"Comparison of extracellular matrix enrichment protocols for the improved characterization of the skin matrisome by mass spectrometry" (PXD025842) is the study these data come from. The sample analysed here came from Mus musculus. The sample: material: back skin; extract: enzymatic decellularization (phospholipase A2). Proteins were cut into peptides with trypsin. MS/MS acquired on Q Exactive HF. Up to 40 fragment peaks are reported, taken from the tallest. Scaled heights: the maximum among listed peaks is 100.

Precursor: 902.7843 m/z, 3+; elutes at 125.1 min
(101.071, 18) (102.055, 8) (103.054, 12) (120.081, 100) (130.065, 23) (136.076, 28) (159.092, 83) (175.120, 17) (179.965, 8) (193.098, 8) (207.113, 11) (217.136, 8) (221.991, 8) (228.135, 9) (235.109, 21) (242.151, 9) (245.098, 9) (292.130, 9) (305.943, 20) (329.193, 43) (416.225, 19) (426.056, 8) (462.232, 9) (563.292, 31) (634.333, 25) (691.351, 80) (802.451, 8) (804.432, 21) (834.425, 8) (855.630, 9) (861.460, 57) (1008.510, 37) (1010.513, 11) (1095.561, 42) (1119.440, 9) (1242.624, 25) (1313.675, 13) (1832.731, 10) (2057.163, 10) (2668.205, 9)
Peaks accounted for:
y1 175.120
y3 329.193
y4 416.225
y5 563.292
y6 634.333
y7 691.351
y8 804.432
y9 861.460
y10 1008.510
y11 1095.561
y12 1242.624
y13 1313.675
b2 235.109
b4 462.232
a2 207.113
VQ internal 228.135
LGA internal 242.151
SFG internal 292.130
imm Q 101.071
imm F 120.081
imm W 159.092
Match: FSVQGSQVSSSLWAFSFGLGAFSGPR, 0.99
Chemical formula: C125H180N32O36; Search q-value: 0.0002; Protein: Amine oxidase [copper-containing] 3 (Aoc3, O70423); Protein's organism: Mus musculus; Neutral mass: 2705.331 Da